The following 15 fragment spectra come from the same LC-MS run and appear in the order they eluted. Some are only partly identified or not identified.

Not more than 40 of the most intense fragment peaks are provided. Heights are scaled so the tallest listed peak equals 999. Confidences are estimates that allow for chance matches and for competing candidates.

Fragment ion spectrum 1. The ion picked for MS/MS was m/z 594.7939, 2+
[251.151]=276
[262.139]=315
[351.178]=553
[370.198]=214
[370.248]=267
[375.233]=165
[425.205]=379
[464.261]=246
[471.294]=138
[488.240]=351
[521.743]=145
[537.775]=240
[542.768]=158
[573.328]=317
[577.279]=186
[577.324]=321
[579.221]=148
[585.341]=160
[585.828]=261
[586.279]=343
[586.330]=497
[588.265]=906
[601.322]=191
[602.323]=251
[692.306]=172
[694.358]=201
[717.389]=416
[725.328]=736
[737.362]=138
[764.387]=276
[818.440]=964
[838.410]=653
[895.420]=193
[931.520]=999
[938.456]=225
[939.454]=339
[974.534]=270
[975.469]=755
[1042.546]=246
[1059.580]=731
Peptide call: NVHLHYYDK (prob. 0.99)
Bonds covered: 8 of 8 | Measured neutral mass: 1187.573 Da
Fragment assignments:
251.151 → internal HL
262.139 → y2
351.178 → b3
425.205 → y3
464.261 → b4
488.240 → y7^2
521.743 → b8^2
537.775 → y8^2
573.328 → a5
577.279 → internal LHYY
579.221 → internal HYYD
586.279 → prec-NH3^2
588.265 → y4
601.322 → b5
725.328 → y5
764.387 → b6
838.410 → y6
975.469 → y7

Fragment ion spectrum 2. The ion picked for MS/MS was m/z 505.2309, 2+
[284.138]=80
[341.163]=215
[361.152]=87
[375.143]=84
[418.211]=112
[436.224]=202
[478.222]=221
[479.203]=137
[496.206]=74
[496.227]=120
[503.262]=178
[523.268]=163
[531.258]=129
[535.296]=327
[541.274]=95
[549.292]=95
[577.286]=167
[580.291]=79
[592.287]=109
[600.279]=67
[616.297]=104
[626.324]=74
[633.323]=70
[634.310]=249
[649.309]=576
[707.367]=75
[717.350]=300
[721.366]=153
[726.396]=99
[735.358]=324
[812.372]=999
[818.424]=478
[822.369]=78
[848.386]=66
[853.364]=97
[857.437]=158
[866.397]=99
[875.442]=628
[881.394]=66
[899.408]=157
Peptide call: QS[-18.0106]YGLSC[+57.0215]GR (prob. 0.80)
Measured neutral mass: 1008.447 Da
Fragment assignments:
361.152 → b3
375.143 → y3-NH3
479.203 → y4
496.227 → prec-H2O^2
503.262 → a5
531.258 → b5
592.287 → y5
600.279 → b6-H2O
649.309 → y6
812.372 → y7
881.394 → y8

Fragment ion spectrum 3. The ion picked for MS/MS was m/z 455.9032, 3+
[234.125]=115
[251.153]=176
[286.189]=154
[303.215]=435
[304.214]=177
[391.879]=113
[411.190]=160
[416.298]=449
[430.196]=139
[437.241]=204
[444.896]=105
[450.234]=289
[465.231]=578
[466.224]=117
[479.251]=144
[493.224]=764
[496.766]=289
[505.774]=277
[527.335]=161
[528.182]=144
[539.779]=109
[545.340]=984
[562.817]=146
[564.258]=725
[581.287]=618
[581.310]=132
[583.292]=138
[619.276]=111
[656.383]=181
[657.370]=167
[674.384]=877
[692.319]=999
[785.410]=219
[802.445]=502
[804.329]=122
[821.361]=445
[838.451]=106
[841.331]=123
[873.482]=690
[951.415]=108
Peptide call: [-18.0106]-EMLHAQEEIKR (prob. 0.75)
Measured neutral mass: 1364.688 Da
Fragment assignments:
286.189 → y2-NH3
303.215 → y2
411.190 → b7^2
416.298 → y3
437.241 → y7^2
450.234 → prec-NH3^3
465.231 → a4
493.224 → b4
496.766 → y8-H2O^2
505.774 → y8^2
527.335 → y4-H2O
545.340 → y4
564.258 → b5
656.383 → y5-H2O
674.384 → y5
692.319 → b6
785.410 → y6-NH3
802.445 → y6
804.329 → b7-NH3
821.361 → b7
873.482 → y7

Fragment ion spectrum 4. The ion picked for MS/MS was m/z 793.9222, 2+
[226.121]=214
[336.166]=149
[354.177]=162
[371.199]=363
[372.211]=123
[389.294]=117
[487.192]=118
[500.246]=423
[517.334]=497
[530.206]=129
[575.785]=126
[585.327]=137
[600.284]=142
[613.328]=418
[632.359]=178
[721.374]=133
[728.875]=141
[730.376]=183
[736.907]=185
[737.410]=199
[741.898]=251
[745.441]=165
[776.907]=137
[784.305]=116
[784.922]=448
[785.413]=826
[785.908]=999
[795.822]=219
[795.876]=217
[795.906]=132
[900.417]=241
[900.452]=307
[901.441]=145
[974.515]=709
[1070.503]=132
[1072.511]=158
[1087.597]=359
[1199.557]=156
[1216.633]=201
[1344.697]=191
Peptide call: no reliable match
Measured neutral mass: 1585.830 Da

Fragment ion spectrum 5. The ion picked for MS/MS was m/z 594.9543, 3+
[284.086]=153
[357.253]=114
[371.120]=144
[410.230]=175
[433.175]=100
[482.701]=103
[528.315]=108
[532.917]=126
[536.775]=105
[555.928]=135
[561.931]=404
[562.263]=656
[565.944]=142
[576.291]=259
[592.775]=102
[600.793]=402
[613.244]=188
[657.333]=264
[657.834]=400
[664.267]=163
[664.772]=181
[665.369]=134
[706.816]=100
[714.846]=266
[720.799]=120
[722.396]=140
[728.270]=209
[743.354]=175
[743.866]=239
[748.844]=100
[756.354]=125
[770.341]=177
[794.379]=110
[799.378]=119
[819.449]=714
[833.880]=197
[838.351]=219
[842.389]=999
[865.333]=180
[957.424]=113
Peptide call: VDT[-18.0106]GDIEDHPGHGNLPK (prob. 0.55); VD[-18.0106]TGDIEDHPGHGNLPK (prob. 0.30)
Positional isomers that this scan does not fully resolve.
Measured neutral mass: 1781.841 Da
Fragment assignments (first sequence):
357.253 → y3
371.120 → internal DT[-18.0106]GD
410.230 → y8^2
482.701 → b9^2
528.315 → y5
561.931 → y16^3
562.263 → y16^3 isotope
576.291 → internal PGHGNL
600.793 → y11^2
657.333 → y12^2
657.834 → y12^2 isotope
665.369 → y6
714.846 → y13^2
722.396 → y7
743.354 → y14^2
770.341 → b15^2
819.449 → y8
833.880 → y16-NH3^2
842.389 → y16^2

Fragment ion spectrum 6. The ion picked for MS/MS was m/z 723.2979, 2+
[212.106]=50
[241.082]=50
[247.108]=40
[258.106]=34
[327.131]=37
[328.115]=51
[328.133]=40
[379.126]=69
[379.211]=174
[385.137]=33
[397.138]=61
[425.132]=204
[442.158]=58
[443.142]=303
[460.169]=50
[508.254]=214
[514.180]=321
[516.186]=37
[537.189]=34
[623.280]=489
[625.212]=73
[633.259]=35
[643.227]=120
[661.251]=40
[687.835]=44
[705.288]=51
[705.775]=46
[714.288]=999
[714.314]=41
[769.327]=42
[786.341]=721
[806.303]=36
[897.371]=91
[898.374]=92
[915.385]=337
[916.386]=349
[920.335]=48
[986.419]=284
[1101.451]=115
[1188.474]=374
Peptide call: unidentified
Measured neutral mass: 1444.581 Da

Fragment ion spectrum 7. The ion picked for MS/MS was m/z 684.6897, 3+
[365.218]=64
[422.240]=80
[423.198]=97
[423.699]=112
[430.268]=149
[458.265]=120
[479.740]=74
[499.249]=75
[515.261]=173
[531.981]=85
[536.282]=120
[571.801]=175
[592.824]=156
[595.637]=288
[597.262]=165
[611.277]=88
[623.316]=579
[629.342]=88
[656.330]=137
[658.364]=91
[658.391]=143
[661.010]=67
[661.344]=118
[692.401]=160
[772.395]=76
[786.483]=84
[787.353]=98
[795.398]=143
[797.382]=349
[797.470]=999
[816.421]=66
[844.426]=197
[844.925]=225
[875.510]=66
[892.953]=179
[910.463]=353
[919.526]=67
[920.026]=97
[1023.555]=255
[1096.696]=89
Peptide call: ALT[-18.0106]PGSATNPHLLLSGSYDR (prob. 0.40)
Measured neutral mass: 2051.047 Da
Fragment assignments:
365.218 → b4
422.240 → b5
515.261 → b11^2
571.801 → b12^2
595.637 → y17^3
597.262 → y5
623.316 → y18^3
629.342 → y11^2
661.010 → y19^3
661.344 → y19^3 isotope
772.395 → y14^2
795.398 → b9
797.382 → y7
844.426 → y16^2
844.925 → y16^2 isotope
892.953 → y17^2
910.463 → y8
1023.555 → y9

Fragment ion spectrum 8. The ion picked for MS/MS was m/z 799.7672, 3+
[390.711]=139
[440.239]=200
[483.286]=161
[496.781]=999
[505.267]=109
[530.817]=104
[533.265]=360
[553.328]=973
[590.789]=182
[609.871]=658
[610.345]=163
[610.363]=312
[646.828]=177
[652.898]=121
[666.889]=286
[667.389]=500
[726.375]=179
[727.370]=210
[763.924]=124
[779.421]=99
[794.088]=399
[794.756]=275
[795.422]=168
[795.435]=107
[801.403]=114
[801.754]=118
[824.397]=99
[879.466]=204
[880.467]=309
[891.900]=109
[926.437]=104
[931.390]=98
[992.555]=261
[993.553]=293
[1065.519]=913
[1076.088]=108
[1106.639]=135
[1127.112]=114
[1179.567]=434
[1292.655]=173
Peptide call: AK[+57.0215]EHGLSVIILNPNQTSYVEK (prob. 0.30); AKEH[+57.0215]GLSVIILNPNQTSYVEK (prob. 0.10)
Positional isomers that this scan does not fully resolve.
Measured neutral mass: 2396.280 Da
Fragment assignments (first sequence):
390.711 → b7^2
440.239 → b8^2
496.781 → b9^2
533.265 → y9^2
553.328 → b10^2
609.871 → b11^2
646.828 → y11^2
666.889 → b12^2
726.375 → y6
763.924 → b14-NH3^2
794.088 → prec-NH3^3
879.466 → b8
992.555 → b9
993.553 → b9 isotope
1065.519 → y9
1179.567 → y10
1292.655 → y11

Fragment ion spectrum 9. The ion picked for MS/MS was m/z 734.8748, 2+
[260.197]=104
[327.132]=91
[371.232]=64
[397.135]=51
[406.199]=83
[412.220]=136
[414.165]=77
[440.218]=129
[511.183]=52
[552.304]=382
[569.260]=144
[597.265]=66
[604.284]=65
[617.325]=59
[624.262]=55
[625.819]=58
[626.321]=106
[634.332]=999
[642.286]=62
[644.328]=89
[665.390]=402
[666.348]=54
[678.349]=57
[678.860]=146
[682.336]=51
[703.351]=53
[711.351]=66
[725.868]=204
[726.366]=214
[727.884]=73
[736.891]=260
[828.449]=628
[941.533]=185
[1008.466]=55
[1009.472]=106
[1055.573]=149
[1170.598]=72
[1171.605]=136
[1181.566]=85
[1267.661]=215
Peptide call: unknown
Measured neutral mass: 1467.735 Da

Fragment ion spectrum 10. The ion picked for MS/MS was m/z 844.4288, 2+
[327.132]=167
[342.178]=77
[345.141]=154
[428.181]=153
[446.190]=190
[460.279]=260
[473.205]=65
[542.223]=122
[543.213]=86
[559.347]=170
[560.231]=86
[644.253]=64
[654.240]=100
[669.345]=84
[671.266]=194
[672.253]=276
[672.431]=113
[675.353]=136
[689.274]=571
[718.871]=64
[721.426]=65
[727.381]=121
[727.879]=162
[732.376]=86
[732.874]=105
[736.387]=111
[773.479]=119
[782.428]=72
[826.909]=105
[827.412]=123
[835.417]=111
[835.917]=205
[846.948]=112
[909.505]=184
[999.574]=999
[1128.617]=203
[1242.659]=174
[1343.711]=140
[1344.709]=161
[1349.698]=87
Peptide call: no peptide assigned
Measured neutral mass: 1686.843 Da

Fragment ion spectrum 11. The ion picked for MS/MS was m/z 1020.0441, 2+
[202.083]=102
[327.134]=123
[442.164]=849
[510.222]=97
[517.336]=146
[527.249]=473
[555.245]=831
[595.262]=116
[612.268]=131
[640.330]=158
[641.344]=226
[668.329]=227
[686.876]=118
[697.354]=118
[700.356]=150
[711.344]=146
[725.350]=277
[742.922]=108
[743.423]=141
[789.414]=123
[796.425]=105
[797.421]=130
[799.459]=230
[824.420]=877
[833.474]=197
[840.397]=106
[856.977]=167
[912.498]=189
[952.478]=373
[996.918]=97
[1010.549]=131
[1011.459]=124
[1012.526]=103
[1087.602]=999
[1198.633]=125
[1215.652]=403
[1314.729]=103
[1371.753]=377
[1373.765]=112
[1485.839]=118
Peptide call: not identified
Measured neutral mass: 2038.074 Da

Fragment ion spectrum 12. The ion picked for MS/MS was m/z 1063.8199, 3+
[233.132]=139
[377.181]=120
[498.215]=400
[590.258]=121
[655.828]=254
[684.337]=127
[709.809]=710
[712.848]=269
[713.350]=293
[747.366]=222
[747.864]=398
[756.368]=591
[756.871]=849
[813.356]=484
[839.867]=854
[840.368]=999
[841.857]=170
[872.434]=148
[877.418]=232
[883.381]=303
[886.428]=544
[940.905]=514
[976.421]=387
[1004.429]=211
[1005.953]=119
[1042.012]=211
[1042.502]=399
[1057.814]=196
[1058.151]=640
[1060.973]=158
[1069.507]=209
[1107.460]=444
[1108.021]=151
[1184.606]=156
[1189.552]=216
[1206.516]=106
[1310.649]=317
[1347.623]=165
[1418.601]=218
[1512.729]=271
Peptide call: NYVLQHQDALQGGSPYPDVMYD[+14.0157]SVC[+57.0215]YR (prob. 0.40)
Measured neutral mass: 3188.438 Da
Fragment assignments:
377.181 → b3
498.215 → y3
655.828 → b11^2
684.337 → b12^2
709.809 → y11^2
712.848 → b13^2
713.350 → b13^2 isotope
747.366 → b14-H2O^2
747.864 → b14-H2O^2 isotope
756.368 → b14^2
756.871 → b14^2 isotope
813.356 → y6
839.867 → y13^2
840.368 → y13^2 isotope
877.418 → b16-H2O^2
883.381 → y14^2
886.428 → b16^2
976.421 → y7
1004.429 → y17^2
1057.814 → prec-H2O^3
1058.151 → prec-NH3^3
1060.973 → y18^2
1069.507 → b9
1107.460 → y8
1206.516 → y9
1310.649 → b11
1418.601 → y11

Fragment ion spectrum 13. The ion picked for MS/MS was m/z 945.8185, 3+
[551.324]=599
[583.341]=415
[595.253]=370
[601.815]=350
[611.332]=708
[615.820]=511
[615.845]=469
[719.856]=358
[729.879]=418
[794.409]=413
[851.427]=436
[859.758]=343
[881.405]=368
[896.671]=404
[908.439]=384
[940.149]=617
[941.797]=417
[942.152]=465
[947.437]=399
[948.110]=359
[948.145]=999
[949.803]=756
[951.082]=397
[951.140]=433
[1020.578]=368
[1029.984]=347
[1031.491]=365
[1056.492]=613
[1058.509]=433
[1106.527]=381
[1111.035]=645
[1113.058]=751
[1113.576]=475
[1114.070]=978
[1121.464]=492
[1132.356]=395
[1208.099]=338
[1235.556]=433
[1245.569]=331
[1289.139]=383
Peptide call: VFLNHPQLSGHLDQNDENILQYLK (prob. 0.90)
Bonds covered: 6 of 23 | Measured neutral mass: 2834.434 Da
Fragment assignments:
551.324 → y4
611.332 → b5
615.820 → b11^2
729.879 → b13^2
794.409 → y13-H2O^2
908.439 → b16^2
940.149 → prec-NH3^3
1020.578 → y8
1029.984 → b18^2
1113.058 → y19^2

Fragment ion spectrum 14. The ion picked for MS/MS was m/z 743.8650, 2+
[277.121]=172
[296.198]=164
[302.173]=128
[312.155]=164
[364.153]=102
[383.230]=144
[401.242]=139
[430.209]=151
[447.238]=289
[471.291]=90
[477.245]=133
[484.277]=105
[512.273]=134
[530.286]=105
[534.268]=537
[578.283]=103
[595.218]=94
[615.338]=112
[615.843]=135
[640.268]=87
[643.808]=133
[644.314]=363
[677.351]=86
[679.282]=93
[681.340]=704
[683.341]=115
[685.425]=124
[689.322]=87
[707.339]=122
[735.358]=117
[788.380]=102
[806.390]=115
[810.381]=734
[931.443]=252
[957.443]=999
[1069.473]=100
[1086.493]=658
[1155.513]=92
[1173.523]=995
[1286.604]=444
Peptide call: unassigned
Measured neutral mass: 1485.715 Da

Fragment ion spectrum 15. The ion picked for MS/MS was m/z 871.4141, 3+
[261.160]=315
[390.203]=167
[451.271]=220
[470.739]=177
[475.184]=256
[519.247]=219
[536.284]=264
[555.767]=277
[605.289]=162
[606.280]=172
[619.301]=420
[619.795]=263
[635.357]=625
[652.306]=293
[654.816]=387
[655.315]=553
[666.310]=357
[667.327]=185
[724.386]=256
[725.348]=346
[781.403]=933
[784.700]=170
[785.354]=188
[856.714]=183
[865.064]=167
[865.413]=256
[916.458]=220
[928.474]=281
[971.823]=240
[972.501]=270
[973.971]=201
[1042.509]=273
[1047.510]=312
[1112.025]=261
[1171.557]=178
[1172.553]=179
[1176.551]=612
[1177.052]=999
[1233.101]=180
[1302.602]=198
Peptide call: VDHIAVPDFDAGAMENFGC[+57.0215]IIYR selected as M+2 (prob. 0.90)
Bonds covered: 10 of 22 | Measured neutral mass: 2611.220 Da (M+2 peak)
Fragment assignments:
451.271 → y3
475.184 → internal PDFD
536.284 → b5
619.301 → b12^2
635.357 → b6
654.816 → b13^2
655.315 → b13^2 isotope
724.386 → y5
781.403 → y6
865.064 → prec-NH3^3
928.474 → y7
1042.509 → y8
1171.557 → y9
1172.553 → y9 isotope
1302.602 → y10

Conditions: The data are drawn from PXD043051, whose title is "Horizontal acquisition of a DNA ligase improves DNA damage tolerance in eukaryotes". Species sampled: Adineta vaga. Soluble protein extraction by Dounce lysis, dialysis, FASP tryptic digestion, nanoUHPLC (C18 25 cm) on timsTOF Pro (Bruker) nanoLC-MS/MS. Recorded for this sample: material: whole animal soluble protein extract. Digested with trypsin. The data come from timsTOF Pro.